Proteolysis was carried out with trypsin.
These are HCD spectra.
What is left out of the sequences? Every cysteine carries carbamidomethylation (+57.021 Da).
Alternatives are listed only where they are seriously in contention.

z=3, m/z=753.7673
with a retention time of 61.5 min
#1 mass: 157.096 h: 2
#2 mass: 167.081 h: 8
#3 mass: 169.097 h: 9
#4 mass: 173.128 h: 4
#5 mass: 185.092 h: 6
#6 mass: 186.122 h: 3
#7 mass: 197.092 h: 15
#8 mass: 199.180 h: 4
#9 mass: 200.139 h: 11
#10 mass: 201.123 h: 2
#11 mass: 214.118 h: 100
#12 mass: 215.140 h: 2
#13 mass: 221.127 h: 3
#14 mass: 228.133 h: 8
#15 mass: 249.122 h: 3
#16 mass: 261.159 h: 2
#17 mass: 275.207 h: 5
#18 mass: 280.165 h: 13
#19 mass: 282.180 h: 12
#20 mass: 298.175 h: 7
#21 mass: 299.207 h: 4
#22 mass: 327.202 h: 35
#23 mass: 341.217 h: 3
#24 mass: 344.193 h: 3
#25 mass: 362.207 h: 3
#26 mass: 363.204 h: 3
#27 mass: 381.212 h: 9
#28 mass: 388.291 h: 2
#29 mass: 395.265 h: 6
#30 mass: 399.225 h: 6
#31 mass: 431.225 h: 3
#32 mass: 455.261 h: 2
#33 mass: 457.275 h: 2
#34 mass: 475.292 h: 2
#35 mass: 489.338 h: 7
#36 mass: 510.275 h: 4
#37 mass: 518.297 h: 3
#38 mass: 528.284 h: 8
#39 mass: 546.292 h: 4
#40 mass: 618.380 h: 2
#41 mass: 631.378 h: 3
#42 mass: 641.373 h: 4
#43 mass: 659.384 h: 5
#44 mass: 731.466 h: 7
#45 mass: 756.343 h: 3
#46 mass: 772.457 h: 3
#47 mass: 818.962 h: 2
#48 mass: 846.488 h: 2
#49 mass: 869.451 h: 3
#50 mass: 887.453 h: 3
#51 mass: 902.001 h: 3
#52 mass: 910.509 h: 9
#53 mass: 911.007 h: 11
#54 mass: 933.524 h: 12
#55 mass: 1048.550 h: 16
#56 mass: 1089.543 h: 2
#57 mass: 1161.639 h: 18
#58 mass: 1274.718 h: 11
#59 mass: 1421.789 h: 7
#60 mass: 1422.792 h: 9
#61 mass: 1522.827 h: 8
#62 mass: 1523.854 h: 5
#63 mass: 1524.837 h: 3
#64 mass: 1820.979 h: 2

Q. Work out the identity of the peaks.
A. 157.096 is internal PS-CO, 167.081 is internal PS-H2O, 173.128 is internal SL-CO, 185.092 is internal PS, 186.122 is a2+, 197.092 is b2-NH3+, 200.139 is internal NI-CO, 201.123 is internal SL, 214.118 is b2+, 215.140 is internal LT, 221.127 is internal TF-CO, 228.133 is internal NI, 249.122 is internal TF, 261.159 is internal FL, 275.207 is y2+, 280.165 is internal IPS-H2O, 298.175 is internal IPS, 299.207 is a3+, 327.202 is b3+, 341.217 is internal NII, 344.193 is internal LTF-H2O, 362.207 is internal LTF, 388.291 is y3+, 399.225 is internal PSLT, 475.292 is internal LTFL, 489.338 is y4+, 546.292 is internal PSLTF, 618.380 is y5+, 731.466 is y6+, 846.488 is y7+, 910.509 is y16++, 911.007 is y16++ isotope, 933.524 is y8+, 1048.550 is y9+, 1161.639 is y10+, 1274.718 is y11+, 1421.789 is y12+, 1422.792 is y12+ isotope, 1522.827 is y13+

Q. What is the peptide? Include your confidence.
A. VNIIPSLTFLLDSDLETLKK
ID confidence: 0.99

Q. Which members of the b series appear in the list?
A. b2 and b3.

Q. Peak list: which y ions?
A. y2, y3, y4, y5, y6, y7, y8, y9, y10, y11, y12, y13 and y16.